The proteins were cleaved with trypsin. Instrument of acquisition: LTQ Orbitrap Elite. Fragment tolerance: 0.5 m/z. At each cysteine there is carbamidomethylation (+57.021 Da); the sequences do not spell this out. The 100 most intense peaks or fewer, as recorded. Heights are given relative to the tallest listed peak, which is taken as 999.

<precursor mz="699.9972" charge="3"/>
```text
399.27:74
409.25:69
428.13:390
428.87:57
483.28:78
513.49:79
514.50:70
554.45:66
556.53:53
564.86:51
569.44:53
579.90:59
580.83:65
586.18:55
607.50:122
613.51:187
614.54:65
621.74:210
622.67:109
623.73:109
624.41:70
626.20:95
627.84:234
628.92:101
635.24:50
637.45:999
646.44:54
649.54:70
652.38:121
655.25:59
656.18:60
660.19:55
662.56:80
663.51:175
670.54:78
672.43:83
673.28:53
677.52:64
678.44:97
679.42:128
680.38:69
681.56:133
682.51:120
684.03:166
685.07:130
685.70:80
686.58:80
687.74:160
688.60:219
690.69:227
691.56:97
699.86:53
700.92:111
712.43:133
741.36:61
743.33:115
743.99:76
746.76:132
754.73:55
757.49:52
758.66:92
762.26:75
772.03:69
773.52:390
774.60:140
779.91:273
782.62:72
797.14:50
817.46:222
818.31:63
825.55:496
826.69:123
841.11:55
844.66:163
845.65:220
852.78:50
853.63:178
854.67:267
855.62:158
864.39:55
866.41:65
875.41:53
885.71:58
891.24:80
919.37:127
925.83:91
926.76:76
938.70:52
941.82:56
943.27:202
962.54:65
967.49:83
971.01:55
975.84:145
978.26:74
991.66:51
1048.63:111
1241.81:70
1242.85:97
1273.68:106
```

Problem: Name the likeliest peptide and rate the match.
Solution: FRYNMLPQGFACGFFSR, probability 0.99

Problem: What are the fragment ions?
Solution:
| m/z | ion |
|---|---|
| 556.53 | y4 |
| 613.51 | y5 |
| 773.52 | y6 |
| 844.66 | y7 |
| 991.66 | y8 |
| 1048.63 | y9 |
| 1273.68 | y11 |
| 637.45 | y11^2+ |
| 712.43 | b5 |
| 825.55 | b6 |
| 554.45 | b9^2+ |
| 663.51 | b11^2+ |
| 772.03 | b13^2+ |
| 845.65 | b14^2+ |
| 919.37 | b15^2+ |
| 962.54 | b16^2+ |
| 614.54 | y5 isotope |
| 774.60 | y6 isotope |
| 826.69 | b6 isotope |

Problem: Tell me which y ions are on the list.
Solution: y4, y5, y6, y7, y8, y9 and y11.